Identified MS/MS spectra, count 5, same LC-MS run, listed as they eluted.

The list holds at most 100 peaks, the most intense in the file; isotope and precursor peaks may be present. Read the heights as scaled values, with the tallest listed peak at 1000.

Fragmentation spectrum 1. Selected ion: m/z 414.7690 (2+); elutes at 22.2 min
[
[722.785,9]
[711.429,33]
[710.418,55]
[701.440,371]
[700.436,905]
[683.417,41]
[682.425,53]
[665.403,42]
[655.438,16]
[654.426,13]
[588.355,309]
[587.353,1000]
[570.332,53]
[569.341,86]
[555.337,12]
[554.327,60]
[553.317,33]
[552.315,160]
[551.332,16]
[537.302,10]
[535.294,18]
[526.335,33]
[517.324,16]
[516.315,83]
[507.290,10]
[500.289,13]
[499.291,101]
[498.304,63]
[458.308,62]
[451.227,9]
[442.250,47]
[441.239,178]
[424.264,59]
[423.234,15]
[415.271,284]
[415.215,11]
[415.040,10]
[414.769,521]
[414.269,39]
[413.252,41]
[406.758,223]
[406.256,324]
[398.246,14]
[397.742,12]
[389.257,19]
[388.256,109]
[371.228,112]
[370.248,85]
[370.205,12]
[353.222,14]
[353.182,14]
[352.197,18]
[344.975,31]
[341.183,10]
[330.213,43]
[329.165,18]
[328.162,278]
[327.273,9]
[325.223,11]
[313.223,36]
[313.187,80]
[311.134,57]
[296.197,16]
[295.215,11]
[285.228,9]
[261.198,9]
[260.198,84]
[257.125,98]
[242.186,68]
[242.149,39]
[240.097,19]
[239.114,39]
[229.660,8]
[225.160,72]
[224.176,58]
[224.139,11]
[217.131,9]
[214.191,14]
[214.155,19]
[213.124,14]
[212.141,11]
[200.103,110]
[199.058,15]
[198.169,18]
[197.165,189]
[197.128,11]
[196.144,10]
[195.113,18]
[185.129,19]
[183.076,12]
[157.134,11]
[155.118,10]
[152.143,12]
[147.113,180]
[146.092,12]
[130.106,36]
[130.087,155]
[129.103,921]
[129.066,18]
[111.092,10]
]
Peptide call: KLAQQIK - 0.99
Chemical formula: C37H69N11O10
Precursor mass error: +0.7 ppm
Bond coverage: 6 of 6
Identified fragments:
ion	m/z
y1	147.11
y2	260.20
y3	388.26
y4	516.32
y5	587.35
y6	700.44
b2	242.19
b3	313.22
b5	569.34
b6	682.43
y1-H2O	129.10
y1-NH3	130.09
y3-H2O	370.25
y3-NH3	371.23
y4-H2O	498.30
y4-NH3	499.29
b2-H2O	224.18
b2-NH3	225.16
b3-H2O	295.22
b3-NH3	296.20
b4-H2O(2+)	212.14
b5-H2O	551.33
b5-NH3	552.32
b6-NH3	665.40
a2	214.19
a3	285.23
a6	654.43
prec-NH3(2+)	406.26
prec(2+)	414.77
int(LA-CO)	157.13
int(LA)	185.13
int(AQ)	200.10
int(QI-CO)	214.16
int(QI)	242.15
int(QQ)	257.13
int(LAQ)	313.19
int(AQQ)	328.16
y1-H2O+i	130.11
int(AQQ)+i	329.17
y3+i	389.26
prec-NH3(2+)+i	406.76
prec(2+)+i	415.27
y4-NH3+i	500.29
y4+i	517.32
b5-NH3+i	553.32
y5+i	588.36
y6+i	701.44

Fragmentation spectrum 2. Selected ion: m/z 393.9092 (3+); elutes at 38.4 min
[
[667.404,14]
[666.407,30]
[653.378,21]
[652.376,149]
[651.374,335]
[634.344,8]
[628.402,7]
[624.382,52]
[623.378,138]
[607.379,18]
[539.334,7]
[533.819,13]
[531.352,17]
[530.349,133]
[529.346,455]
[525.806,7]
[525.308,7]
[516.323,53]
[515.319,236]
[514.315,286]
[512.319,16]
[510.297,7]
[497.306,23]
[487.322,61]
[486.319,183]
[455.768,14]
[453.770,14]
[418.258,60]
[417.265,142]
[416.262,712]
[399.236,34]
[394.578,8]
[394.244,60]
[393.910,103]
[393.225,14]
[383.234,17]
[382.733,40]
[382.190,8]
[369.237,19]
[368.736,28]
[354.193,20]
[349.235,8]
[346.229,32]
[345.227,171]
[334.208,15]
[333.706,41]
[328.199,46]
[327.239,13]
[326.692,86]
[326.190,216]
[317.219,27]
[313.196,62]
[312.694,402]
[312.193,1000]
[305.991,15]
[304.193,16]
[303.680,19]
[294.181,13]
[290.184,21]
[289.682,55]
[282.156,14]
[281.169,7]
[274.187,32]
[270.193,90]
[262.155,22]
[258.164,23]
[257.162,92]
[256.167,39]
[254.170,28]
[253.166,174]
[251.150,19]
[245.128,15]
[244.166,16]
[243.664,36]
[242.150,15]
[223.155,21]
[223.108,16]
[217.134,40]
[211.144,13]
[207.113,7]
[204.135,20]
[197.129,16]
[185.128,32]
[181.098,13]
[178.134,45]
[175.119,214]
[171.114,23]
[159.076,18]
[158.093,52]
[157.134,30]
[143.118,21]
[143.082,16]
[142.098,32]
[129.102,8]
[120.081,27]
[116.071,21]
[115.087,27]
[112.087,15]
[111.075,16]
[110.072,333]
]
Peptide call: LRPFHLAAVR - 0.99
Chemical formula: C55H90N18O11
Precursor mass error: +1.8 ppm
Bond coverage: 8 of 9
Identified fragments:
ion	m/z
y1	175.12
y2	274.19
y3	345.23
y4	416.26
y5	529.35
y6	666.41
y6(2+)	333.71
y8(2+)	455.77
y9(2+)	533.82
b2	270.19
b4	514.32
b5	651.37
b5(2+)	326.19
b6(2+)	382.73
b8(2+)	453.77
y1-NH3	158.09
y2-NH3	257.16
y3-NH3	328.20
y4-NH3	399.24
y5-NH3	512.32
y9-NH3(2+)	525.31
b2-NH3	253.17
b3-H2O	349.24
b5-NH3	634.34
a4	486.32
a5	623.38
prec(3+)	393.91
int(AA-CO)	115.09
int(AA)	143.08
int(AV-CO)	143.12
int(LA-CO)	157.13
int(AV)	171.11
int(LA)	185.13
int(PF-CO)	217.13
int(HL-CO)	223.16
int(AAV)	242.15
int(PF)	245.13
int(HL)	251.15
int(LAA)	256.17
int(PFH)	382.19
int(HLAA)	393.23
H immonium	110.07
R-NH3 immonium	112.09
F immonium	120.08
H immonium+i	111.08
b2-NH3+i	254.17
y2-NH3+i	258.16
b5(2+)+i	326.69
y6(2+)+i	334.21
y3+i	346.23
b6(2+)+i	383.23
prec(3+)+i	394.24
prec(3+)+2i	394.58
y4+i	417.27
a4+i	487.32
y9-NH3(2+)+i	525.81
y5+i	530.35
y5+2i	531.35
a5+i	624.38
b5+i	652.38
b5+2i	653.38
y6+i	667.40

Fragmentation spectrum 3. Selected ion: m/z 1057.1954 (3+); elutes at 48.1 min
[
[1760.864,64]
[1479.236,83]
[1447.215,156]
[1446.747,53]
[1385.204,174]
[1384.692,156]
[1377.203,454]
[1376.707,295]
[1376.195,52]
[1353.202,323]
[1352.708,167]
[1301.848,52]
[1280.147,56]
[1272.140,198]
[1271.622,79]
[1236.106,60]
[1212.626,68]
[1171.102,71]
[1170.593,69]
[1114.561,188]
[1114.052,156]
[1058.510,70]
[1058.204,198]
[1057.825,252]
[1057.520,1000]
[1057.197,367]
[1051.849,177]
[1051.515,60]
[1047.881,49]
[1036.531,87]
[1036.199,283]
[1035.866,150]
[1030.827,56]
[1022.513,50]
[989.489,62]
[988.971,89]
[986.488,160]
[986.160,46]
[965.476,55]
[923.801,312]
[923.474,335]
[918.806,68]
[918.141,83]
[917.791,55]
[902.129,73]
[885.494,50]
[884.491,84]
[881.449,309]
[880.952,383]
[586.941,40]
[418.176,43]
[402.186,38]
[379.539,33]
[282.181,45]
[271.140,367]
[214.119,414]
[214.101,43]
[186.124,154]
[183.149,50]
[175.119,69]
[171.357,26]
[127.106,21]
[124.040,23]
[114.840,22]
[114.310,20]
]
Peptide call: NVGM[Oxidation]PIAMLLHTDGAHERPGGDATVTISHR - 0.85
Chemical formula: C133H217N43O43S2
Precursor mass error: +2.7 ppm
Bond coverage: 11 of 29
Identified fragments:
ion	m/z
y1	175.12
y8	884.49
y17	1760.86
y17(2+)	880.95
y19(2+)	988.97
y21(2+)	1114.05
y22(2+)	1170.59
y23(2+)	1236.11
y24(2+)	1271.62
y26(2+)	1376.71
y28(3+)	986.16
b2	214.12
b3	271.14
b4	418.18
a2	186.12
prec-CH4SO(3+)	1035.87
prec-NH3(3+)	1051.52
prec(3+)	1057.20
int(PIA)	282.18
y17(2+)+i	881.45
y8+i	885.49
prec-CH4SO(3+)+i	1036.20
prec-CH4SO(3+)+2i	1036.53
prec-NH3(3+)+i	1051.85
y21(2+)+i	1114.56
y22(2+)+i	1171.10
y26(2+)+i	1377.20

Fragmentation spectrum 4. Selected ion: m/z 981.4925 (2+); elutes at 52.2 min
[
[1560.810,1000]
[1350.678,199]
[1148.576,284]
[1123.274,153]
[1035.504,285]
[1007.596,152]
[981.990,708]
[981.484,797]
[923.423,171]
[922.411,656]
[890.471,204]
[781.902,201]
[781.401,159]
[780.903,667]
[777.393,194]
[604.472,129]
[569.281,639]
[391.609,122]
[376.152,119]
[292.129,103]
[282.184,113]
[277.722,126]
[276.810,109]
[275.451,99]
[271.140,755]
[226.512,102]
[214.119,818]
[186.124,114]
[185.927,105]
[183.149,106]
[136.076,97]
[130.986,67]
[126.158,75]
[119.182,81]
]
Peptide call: NVGMPIAMLLHTDGAHER - 0.90
Chemical formula: C83H136N26O25S2
Precursor mass error: +4.7 ppm
Bond coverage: 8 of 17
Identified fragments:
ion	m/z
y5	569.28
y8	922.41
y9	1035.50
y10	1148.58
y12	1350.68
y14	1560.81
y14(2+)	780.90
b2	214.12
b3	271.14
a2	186.12
prec(2+)	981.48
int(PIA)	282.18
y14(2+)+i	781.40
y14(2+)+2i	781.90
y8+i	923.42
prec(2+)+i	981.99

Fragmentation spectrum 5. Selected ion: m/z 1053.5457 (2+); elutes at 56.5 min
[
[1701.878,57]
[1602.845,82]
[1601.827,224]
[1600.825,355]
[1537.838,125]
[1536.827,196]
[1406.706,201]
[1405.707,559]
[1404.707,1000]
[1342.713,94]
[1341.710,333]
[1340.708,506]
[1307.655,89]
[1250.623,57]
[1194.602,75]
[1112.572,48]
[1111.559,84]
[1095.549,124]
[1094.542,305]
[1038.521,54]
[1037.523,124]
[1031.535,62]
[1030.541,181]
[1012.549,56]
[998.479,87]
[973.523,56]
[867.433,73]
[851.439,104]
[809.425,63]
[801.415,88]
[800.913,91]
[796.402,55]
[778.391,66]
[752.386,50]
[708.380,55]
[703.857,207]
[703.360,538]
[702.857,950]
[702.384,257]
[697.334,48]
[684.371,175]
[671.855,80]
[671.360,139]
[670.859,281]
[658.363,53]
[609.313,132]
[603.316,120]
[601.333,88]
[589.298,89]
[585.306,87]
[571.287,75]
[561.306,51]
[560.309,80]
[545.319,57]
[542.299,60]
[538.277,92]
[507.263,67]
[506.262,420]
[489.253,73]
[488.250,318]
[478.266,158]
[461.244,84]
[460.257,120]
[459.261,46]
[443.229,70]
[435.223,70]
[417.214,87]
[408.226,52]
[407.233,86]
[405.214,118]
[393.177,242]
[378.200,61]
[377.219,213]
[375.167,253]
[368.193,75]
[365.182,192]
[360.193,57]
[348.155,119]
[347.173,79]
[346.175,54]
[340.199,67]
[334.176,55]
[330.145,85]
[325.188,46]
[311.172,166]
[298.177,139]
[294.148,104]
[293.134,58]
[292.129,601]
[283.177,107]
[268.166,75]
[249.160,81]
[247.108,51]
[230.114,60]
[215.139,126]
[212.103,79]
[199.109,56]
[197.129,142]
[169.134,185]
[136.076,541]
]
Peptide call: AGYITPVPGGVGPMTVAMLM[Oxidation]K - 0.99
Chemical formula: C94H156N22O26S3
Precursor mass error: +2.1 ppm
Bond coverage: 15 of 20
Identified fragments:
ion	m/z
y2	294.15
y3	407.23
y4	538.28
y5	609.31
y6	708.38
y7	809.43
y9	1037.52
y10	1094.54
y12	1250.62
y13	1307.66
y14	1404.71
y14(2+)	702.86
y15(2+)	752.39
y16	1600.83
y16(2+)	800.91
y17	1701.88
y17(2+)	851.44
b3	292.13
b4	405.21
b5	506.26
b6	603.32
b7	702.38
b11	1012.55
y9-CH4SO	973.52
y10-CH4SO	1030.54
y14-CH4SO	1340.71
y14-CH4SO(2+)	670.86
y16-CH4SO	1536.83
b5-H2O	488.25
b6-H2O	585.31
b7-H2O	684.37
a4	377.22
a5	478.27
int(PV-CO)	169.13
int(PV)	197.13
int(TP)	199.11
int(PGG)	212.10
int(IT)	215.14
int(TPV)	298.18
int(VPGG)	311.17
int(GYI)	334.18
int(YIT-H2O)	360.19
int(PGGVG)	368.19
int(YIT)	378.20
int(PVPGG)	408.23
int(GYIT)	435.22
Y immonium	136.08
b3+i	293.13
b5-H2O+i	489.25
b5+i	507.26
y14-CH4SO(2+)+i	671.36
y14(2+)+i	703.36
y14(2+)+2i	703.86
y16(2+)+i	801.42
y10-CH4SO+i	1031.54
y9+i	1038.52
y10+i	1095.55
y14-CH4SO+i	1341.71
y14-CH4SO+2i	1342.71
y14+i	1405.71
y14+2i	1406.71
y16-CH4SO+i	1537.84
y16+i	1601.83

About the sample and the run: Sample from Homo sapiens. Digestion was done with trypsin. Method used for fragmentation: HCD.